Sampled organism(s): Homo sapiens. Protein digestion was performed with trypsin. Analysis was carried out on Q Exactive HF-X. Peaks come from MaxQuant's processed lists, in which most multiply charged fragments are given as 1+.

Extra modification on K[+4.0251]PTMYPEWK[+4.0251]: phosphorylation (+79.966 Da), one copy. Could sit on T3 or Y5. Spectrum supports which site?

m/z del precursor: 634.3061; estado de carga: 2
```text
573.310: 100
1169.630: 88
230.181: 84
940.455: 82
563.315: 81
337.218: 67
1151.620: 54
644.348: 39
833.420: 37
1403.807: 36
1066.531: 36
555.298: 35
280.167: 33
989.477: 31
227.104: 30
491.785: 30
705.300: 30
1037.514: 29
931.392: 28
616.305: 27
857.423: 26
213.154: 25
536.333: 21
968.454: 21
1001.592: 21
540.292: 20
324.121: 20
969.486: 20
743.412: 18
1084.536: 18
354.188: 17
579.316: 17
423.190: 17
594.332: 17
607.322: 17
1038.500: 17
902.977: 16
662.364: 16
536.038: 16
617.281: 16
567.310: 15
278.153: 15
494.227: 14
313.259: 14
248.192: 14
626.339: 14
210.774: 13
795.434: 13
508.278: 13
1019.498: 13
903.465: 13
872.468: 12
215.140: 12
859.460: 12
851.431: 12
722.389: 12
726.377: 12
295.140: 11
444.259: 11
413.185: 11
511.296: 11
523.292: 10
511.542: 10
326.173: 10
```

The position is T3, as in K[+4.0251]PT[+79.9663]MYPEWK[+4.0251]. Localization to T3 is in line with y5 at 726.377 and y6 at 857.423; localization to Y5 is not.

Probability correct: 0.99
Fragment annotation: b2-NH3 213.154, b2 230.181, y2 337.218, internal PEW 413.185, b4-H3PO4 444.259, y4 563.315, b5-H3PO4 607.322, b5 705.300, y5 726.377, b7-H3PO4 833.420, y6 857.423, b7 931.392, y7-H3PO4 940.455, b8-H3PO4 1019.498, y8-H3PO4 1037.514